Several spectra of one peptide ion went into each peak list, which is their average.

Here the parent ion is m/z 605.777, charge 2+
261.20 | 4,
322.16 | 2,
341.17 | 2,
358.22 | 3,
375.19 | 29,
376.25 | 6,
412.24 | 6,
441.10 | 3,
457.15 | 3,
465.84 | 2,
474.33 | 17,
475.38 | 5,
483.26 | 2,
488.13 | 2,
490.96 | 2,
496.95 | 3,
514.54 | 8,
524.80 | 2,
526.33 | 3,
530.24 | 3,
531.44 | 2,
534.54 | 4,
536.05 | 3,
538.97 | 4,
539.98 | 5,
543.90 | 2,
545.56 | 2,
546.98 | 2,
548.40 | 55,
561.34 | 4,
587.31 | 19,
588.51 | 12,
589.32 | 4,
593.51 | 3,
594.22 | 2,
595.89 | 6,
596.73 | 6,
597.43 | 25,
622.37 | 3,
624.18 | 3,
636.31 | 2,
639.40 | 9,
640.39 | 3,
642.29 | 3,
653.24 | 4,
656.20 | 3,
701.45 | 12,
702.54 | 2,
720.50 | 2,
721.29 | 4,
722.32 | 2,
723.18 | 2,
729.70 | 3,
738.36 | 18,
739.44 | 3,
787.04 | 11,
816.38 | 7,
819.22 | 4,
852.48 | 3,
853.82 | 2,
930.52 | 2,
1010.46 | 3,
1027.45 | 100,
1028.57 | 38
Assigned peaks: y2 +NK = 261.20, y3 +N = 375.19, y4 +V = 474.33, y5 +L = 587.31, y6 +N = 701.45, y7 +D = 816.38, y8 +N = 930.52, b5 = 624.18, y3-NH3 = 358.22, b4-H3PO4 = 412.24, b5-H3PO4 = 526.33, b6-H3PO4 = 639.40, b7-H3PO4 = 738.36, b8-H3PO4 = 852.48, y3 isotope = 376.25, y4 isotope = 475.38, b6-H3PO4 isotope = 640.39, y6 isotope = 702.54, b7-H3PO4 isotope = 739.44
Proposed peptide: IS[+79.9663]NDNLVNNK
Probability correct: 0.99
Modifications: phosphorylation on S2
Molecular formula: C46H80N15O21P
Monoisotopic mass: 1209.5391 Da
Bonds covered: 7 of 9
Order not fixed by the main ion series: I1-S2, N9-K10

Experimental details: Sample from Plasmodium falciparum. MS2 fragmentation method: CID. Fragment tolerance: 0.5 m/z.